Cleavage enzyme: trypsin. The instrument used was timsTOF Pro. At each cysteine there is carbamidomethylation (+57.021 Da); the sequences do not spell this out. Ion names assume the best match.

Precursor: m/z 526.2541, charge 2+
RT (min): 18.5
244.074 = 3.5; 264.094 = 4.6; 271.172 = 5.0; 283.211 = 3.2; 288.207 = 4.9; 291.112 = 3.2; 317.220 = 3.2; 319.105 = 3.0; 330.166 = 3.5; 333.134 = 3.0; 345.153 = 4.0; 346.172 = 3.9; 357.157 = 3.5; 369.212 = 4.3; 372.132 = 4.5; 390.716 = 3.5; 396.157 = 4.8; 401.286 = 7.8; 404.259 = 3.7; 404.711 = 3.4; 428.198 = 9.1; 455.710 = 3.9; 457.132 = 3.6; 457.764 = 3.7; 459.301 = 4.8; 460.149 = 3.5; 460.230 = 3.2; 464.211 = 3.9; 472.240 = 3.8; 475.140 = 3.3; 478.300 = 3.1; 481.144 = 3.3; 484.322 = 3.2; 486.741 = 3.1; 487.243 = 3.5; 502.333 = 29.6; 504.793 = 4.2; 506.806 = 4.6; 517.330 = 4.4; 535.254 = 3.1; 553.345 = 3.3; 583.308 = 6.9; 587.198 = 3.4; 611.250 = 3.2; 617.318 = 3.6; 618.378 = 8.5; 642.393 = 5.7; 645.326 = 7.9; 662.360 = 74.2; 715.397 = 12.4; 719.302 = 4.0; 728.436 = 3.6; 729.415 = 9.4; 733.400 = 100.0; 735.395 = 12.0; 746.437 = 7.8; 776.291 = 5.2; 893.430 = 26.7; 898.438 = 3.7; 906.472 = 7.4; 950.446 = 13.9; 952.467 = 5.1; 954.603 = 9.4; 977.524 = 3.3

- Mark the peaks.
  401.286	y3 +IIR
502.333	y4 +T
662.360	y5 +C
733.400	y6 +A
893.430	y7 +C
950.446	y8 +G
319.105	b3 +TGC
271.172	y2-NH3
484.322	y4-H2O
372.132	b4-H2O
291.112	a3

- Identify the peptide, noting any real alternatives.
  TGCACTIIR (99%)

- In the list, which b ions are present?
  b3.

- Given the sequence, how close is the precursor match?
  Since the calculated m/z is 526.2548, the error works out to -1.3 ppm.

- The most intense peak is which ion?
  m/z 733.400 represents y6, namely the last 6 residues (ACTIIR), charge 1+.

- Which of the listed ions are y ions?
  y3, y4, y5, y6, y7 and y8.